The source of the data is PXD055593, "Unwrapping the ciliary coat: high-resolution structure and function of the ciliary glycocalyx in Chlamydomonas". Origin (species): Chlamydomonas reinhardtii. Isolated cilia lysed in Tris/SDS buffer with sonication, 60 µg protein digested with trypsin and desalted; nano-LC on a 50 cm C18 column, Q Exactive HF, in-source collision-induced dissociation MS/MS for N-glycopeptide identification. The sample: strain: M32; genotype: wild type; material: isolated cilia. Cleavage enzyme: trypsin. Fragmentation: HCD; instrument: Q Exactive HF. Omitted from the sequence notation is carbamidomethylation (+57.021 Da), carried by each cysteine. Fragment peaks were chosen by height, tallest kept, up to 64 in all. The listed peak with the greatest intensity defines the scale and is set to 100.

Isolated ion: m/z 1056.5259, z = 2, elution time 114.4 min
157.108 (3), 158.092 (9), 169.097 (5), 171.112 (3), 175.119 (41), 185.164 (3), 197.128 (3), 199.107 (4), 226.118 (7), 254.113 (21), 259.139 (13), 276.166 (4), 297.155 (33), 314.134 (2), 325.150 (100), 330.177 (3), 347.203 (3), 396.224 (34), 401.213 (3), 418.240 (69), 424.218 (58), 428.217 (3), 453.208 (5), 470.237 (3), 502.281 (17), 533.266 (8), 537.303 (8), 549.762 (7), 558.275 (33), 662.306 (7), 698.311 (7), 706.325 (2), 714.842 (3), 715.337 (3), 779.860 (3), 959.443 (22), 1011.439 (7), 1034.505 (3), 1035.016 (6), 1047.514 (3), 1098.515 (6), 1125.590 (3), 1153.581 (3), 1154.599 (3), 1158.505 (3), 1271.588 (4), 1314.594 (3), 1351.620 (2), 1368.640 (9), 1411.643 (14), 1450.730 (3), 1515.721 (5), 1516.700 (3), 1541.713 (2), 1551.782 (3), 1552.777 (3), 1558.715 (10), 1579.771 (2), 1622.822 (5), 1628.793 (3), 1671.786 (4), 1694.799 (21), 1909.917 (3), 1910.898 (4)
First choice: [-17.0265]-QAAAVIFPTDRPAEEDAATR
Match confidence: near certain
Modified residues: cyclisation to pyroglutamate on the N-terminus
Calculated monoisotopic mass: 2111.0283 Da
Precursor error: +4.2 ppm
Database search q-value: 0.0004
Protein match: EFHB C-terminal EF-hand domain-containing protein (CHLRE_18g749947v5, A0A2K3CNK8)
Location: 144-163
Organism: Chlamydomonas reinhardtii
Precursor neutral mass: 2111.037 Da
Order not fixed by the main ion series: Q1-A3, P8-D10, P12-E14
Fragment assignments: b_4 325.150 | y_4 418.240 | b_5 424.218 | y_1 175.119 | a_5 396.224 | y_10^2 558.275 | a_4 297.155 | y_9 959.443 | b_3 254.113 | b_16 1694.799 | y_13-17 1411.643 | y_2-17 259.139 | y_14-17 1558.715 | y_1-17 158.092 | b_6 537.303 | y_5 533.266 | a_3 226.118 | y_6 662.306 | y_10-17^2 549.762 | y_10-17 1098.515 | int. PA 169.097 | y_15-17 1671.786 | y_2 276.166 | int. PT 199.107 | y_3-17 330.177 | p-18^2 1047.514 | y_12-17 1314.594 | y_1-18 157.108 | y_3 347.203 | a_15 13C 1552.777 | y_13^2 13C 715.337 | y_4-17 401.213 | y_13^2 714.842 | a_15 1551.782 | y_14-17^2 779.860 | int. AV 171.112 | b_14 1450.730 | int. PTDR 470.237 | y_13-17^2 706.325 | int. PTD 314.134 | b_15 1579.771